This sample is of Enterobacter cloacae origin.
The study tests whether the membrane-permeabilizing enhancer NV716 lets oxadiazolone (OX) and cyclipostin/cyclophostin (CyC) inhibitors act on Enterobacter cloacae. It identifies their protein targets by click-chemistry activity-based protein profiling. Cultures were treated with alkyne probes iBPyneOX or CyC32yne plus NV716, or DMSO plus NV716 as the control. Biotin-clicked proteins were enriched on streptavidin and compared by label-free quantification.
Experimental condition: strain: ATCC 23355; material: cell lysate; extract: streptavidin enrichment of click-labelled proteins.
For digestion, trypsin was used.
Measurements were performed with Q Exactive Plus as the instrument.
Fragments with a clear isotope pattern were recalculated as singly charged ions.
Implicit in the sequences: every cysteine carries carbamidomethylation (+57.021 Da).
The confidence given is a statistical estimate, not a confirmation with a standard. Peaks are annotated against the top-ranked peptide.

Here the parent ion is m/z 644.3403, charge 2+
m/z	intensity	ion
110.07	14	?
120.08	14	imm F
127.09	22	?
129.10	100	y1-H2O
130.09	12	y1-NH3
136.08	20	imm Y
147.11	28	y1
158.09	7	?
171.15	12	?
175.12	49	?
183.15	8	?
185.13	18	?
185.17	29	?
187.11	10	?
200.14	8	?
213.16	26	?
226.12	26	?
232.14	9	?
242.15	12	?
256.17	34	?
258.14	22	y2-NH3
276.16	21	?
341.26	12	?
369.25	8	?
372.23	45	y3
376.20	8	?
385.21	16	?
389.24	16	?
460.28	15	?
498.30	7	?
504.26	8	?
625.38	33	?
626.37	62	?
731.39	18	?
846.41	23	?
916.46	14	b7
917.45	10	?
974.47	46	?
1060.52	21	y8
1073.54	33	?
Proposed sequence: KVSQYFYPQK (confidence 0.90)
Modifications: none; Molecular formula: C62H90N14O16; Calculated mass: 1286.6659 Da; Share of listed intensity explained: 31%; Bond coverage: 3 of 9; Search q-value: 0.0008; Measured neutral mass: 1286.666 Da